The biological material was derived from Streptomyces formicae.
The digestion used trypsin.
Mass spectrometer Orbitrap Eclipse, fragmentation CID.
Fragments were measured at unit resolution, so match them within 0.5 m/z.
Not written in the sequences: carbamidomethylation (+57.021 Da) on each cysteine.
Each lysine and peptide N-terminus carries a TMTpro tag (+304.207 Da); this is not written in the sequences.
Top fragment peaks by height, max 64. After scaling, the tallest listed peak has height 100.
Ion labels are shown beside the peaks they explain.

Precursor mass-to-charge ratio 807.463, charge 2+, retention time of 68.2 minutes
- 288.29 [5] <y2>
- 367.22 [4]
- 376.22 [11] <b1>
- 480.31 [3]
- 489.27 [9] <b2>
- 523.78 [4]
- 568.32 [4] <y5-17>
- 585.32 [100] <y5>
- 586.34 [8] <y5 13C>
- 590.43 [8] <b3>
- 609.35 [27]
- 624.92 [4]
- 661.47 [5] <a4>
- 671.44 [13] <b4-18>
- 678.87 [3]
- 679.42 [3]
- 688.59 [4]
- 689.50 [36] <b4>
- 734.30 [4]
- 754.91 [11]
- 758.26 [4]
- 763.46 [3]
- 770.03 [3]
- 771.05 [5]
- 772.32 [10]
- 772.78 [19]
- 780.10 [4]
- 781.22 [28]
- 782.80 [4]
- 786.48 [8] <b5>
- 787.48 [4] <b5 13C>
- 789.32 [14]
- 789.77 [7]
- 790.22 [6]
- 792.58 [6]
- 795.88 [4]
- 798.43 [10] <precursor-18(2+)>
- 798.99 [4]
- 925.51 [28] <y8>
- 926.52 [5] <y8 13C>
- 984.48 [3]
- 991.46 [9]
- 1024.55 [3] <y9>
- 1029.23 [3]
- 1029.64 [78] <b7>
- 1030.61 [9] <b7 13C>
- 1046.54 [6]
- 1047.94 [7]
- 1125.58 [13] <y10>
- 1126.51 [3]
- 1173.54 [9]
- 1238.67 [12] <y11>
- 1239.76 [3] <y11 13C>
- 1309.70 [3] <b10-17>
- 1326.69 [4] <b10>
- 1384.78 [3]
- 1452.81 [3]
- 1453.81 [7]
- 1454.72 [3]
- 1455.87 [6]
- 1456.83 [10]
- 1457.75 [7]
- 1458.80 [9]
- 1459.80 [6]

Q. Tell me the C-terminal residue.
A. That is arginine (R).

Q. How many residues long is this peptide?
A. 12 amino acid residues.

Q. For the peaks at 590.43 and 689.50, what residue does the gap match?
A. With a residue mass of 99.07, valine (V) matches the gap of 99.07.

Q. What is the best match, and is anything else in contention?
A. AITVPQDPAELR [confident]

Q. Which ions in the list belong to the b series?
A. b1, b2, b3, b4, b5, b7 and b10.